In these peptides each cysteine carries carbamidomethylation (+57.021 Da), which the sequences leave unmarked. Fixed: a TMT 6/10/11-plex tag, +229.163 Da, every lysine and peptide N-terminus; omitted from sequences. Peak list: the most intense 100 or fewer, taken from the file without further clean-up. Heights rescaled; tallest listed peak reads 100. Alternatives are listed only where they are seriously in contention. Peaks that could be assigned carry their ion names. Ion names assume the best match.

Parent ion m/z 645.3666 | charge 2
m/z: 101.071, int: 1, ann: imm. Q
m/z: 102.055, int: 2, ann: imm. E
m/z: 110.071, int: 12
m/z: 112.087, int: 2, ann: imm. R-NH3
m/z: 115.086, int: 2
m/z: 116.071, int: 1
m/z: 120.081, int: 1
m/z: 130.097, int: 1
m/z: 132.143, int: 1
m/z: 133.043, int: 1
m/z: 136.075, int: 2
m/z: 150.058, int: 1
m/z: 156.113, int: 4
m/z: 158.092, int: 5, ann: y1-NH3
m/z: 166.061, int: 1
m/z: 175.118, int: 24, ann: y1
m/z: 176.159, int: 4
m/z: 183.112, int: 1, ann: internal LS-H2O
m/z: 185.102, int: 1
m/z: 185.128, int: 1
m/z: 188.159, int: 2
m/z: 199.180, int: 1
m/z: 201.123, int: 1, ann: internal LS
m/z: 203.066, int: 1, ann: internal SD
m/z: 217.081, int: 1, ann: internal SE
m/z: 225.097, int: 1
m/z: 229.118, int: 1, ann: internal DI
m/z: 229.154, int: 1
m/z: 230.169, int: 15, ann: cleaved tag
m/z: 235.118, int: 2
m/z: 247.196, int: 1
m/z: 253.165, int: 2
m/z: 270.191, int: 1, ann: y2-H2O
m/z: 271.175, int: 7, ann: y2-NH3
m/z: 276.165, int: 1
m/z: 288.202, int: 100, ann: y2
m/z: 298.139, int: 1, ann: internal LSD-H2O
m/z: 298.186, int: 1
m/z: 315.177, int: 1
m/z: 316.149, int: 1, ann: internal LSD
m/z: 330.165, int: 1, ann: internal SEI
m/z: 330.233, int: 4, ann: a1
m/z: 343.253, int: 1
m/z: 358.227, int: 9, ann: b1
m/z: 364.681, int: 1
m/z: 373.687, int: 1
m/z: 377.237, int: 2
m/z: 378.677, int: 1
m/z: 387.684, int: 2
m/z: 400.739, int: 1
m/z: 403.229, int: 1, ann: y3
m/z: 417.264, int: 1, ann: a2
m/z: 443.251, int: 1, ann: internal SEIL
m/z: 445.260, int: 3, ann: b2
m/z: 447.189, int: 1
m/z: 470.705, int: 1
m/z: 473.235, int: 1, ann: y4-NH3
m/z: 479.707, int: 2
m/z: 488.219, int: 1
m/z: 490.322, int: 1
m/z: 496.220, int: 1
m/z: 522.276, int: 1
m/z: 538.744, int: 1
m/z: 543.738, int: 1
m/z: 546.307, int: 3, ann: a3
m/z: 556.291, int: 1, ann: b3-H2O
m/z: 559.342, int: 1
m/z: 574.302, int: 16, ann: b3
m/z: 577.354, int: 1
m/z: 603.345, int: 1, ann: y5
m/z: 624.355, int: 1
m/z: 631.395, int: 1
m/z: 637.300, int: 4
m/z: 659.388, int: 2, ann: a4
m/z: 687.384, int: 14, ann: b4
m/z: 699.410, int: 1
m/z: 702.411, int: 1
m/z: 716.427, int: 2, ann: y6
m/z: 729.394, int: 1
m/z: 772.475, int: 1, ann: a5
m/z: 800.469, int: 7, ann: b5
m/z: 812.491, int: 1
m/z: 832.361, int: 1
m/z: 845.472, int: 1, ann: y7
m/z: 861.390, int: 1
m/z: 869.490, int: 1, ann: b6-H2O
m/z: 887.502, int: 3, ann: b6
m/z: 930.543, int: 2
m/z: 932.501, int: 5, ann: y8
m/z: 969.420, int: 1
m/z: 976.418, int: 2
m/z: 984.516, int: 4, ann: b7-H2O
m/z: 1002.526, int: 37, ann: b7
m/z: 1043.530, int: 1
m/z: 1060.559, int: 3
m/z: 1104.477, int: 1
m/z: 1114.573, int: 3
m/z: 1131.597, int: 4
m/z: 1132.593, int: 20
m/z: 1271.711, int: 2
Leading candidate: QSEILSDIR
Match confidence: almost certain, 99%
Modifications: only the fixed ones | Molecular formula: C52[13C]4H97N14[15N]O19 | Calculated monoisotopic mass: 1288.7190 Da | Mass error: -0.3 ppm | Protein: Src kinase-associated phosphoprotein 2 (NEMVEDRAFT_v1g238787, A7RJQ6) | Protein's organism: Nematostella vectensis | Order not shown by the fragments: none

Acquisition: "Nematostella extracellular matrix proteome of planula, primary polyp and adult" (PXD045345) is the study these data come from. The sample under study is from Nematostella vectensis. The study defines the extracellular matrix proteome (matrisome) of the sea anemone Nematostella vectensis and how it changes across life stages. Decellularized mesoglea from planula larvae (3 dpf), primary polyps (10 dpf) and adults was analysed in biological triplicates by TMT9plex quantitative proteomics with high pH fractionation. Conditions of this sample: material: decellularized mesoglea (extracellular matrix). Digestion enzyme: trypsin. MS instrument: Q Exactive.